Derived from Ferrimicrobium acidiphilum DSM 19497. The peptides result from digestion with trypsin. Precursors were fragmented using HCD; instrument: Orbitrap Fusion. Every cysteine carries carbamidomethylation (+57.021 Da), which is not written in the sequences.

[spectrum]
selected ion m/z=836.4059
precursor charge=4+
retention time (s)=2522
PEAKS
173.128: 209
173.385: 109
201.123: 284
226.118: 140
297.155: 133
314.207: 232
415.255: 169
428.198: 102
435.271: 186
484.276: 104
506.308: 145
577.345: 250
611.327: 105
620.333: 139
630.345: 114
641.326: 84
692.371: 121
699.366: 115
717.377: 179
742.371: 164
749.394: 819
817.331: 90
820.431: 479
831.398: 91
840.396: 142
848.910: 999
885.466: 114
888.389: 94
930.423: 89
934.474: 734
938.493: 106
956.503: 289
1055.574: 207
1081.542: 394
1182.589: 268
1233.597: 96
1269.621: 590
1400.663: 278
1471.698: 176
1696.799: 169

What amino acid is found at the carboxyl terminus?
R, arginine.

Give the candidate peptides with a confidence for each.
SLITSGASPAAVTTMEEPQAMSTFNAGDAAFLR
Conf.: 0.99
Alternative assignments: nothing close

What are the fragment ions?
a2 173.128, b2 201.123, internal PQ 226.118, internal PQA 297.155, b3 314.207, b4 415.255, internal PQAM 428.198, y3 435.271, b5-H2O 484.276, y4 506.308, y5 577.345, b7 630.345, y6 692.371, b8-H2O 699.366, b8 717.377, y7 749.394, y8 820.431, y16-NH3++ 840.396, y16++ 848.910, b10 885.466, y9 934.474, b11-H2O 938.493, b11 956.503, b12 1055.574, y10 1081.542, y11 1182.589, y12 1269.621, y13 1400.663, y14 1471.698, y16 1696.799

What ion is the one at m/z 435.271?
m/z 435.271 = y3; the last 3 residues (FLR), charge 1+.